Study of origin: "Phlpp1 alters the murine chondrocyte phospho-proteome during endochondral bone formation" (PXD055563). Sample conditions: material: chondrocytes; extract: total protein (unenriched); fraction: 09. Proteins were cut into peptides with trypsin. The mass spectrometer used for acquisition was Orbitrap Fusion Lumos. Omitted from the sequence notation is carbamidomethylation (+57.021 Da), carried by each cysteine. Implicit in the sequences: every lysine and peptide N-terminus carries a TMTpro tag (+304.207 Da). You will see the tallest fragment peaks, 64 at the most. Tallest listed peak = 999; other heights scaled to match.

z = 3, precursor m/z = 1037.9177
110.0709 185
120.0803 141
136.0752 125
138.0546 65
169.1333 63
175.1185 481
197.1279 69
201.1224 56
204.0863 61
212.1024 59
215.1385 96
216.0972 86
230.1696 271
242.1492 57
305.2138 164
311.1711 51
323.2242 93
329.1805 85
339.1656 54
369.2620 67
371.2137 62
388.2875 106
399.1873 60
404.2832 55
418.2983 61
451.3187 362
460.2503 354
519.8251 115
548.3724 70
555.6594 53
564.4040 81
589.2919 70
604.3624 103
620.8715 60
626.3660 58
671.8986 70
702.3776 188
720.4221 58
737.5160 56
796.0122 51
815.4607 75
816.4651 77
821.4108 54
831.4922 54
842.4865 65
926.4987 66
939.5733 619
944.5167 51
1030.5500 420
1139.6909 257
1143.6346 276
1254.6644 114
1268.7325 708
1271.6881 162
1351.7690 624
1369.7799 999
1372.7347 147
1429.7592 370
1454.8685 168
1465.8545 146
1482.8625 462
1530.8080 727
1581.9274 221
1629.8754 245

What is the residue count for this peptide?
The peptide is 23 residues long.

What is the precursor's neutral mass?
The neutral mass is 3110.731 Da, from (m/z − 1.00728) × 3.

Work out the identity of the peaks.
175.1185,y1
460.2503,y4
589.2919,y5
702.3776,y6
815.4607,y7
1030.5500,y9
1143.6346,y10
1271.6881,y11
1372.7347,y12
1429.7592,y13
1530.8080,y14
1629.8754,y15
737.5160,b1
369.2620,b1^2
939.5733,b3
519.8251,b4^2
1139.6909,b5
1268.7325,b6
1369.7799,b7
1482.8625,b8
1581.9274,b9
926.4987,y8-NH3
1254.6644,y11-NH3
1351.7690,b7-H2O
1454.8685,a8
197.1279,internal TL-H2O
201.1224,internal VT
215.1385,internal TL
216.0972,internal SQ
242.1492,internal QL
311.1711,internal QLS-H2O
329.1805,internal QLS
305.2138,tag ion
816.4651,y7 iso1

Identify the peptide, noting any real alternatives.
KSDVTETLVTGTQLSQLIEGLDR
Assignment confidence: 99%

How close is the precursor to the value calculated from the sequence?
theoretical_mz=1037.9179; error=-0.2 ppm.

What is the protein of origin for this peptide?
Neogenin (Neo1, P97798), residues 710 to 732.

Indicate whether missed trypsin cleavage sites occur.
Missed sites: 1, after K1.